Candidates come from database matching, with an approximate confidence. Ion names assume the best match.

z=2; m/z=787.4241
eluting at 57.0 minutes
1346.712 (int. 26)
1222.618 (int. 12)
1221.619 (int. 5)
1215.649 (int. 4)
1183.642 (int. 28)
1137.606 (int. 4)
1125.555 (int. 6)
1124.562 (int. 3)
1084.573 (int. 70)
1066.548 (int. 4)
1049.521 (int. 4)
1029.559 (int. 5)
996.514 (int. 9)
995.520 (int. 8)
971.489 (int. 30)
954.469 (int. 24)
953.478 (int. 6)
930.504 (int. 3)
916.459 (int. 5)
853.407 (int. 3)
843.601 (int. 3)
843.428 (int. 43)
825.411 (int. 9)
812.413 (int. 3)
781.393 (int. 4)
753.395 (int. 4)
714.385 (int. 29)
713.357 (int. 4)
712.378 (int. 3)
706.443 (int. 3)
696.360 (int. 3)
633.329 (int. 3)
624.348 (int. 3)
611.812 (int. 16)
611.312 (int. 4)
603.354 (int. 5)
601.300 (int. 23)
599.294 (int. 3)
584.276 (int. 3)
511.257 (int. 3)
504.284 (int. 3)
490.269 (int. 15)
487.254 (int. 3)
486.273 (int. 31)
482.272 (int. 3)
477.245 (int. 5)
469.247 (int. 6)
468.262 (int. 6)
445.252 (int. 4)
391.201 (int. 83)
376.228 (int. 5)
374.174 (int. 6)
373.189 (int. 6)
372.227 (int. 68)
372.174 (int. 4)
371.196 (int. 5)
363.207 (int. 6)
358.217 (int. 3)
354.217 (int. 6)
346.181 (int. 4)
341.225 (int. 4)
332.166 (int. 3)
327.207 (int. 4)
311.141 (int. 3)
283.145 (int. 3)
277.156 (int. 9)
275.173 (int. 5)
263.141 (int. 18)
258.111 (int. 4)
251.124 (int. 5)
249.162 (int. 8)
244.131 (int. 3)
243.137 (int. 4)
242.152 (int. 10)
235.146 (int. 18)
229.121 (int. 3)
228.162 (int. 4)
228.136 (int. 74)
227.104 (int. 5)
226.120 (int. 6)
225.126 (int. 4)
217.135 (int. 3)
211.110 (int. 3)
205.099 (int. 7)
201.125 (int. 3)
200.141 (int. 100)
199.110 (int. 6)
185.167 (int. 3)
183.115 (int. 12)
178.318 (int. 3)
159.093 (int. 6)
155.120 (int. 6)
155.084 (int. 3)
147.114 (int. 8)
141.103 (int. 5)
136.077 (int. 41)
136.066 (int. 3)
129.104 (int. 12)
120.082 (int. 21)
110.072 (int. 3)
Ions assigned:
- y1-H2O, 129.104
- Imm-Y, 136.077
- y1, 147.114
- internal PG, 155.084
- a2, 200.141
- y2-NH3, 201.125
- b2-NH3, 211.110
- internal EL-H2O, 225.126
- internal PGA, 226.120
- b2, 228.136
- internal LD, 229.121
- internal YV-CO, 235.146
- internal LQ, 242.152
- internal EL, 243.137
- internal IY-CO, 249.162
- internal QE, 258.111
- internal YV, 263.141
- y3, 275.173
- internal IY, 277.156
- y4-H2O, 354.217
- a3, 363.207
- internal LQE, 371.196
- y4, 372.227
- b3-H2O, 373.189
- b3-NH3, 374.174
- internal IYV, 376.228
- b3, 391.201
- y5-NH3, 469.247
- y9-H2O++, 477.245
- y5, 486.273
- b4, 490.269
- internal YVLQ, 504.284
- y6-NH3, 584.276
- y6, 601.300
- b5, 603.354
- y7, 714.385
- y8-H2O, 825.411
- y8, 843.428
- y9-H2O, 953.478
- y9-NH3, 954.469
- y9, 971.489
- y10, 1084.573
- y11, 1183.642
- y12, 1346.712
Ranking:
- NIYVLQELDNPGAK, 99%
Monoisotopic mass: 1572.8148 Da | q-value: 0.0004 | Taxon: Homo sapiens | Order not fixed by the main ion series: N1-I2, G12-A13

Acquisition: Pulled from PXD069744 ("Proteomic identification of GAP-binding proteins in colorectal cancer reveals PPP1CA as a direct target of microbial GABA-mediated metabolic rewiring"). The origin of the sample is Homo sapiens. Digestion protease: trypsin. Mass spectrometer Orbitrap Fusion Lumos, fragmentation HCD.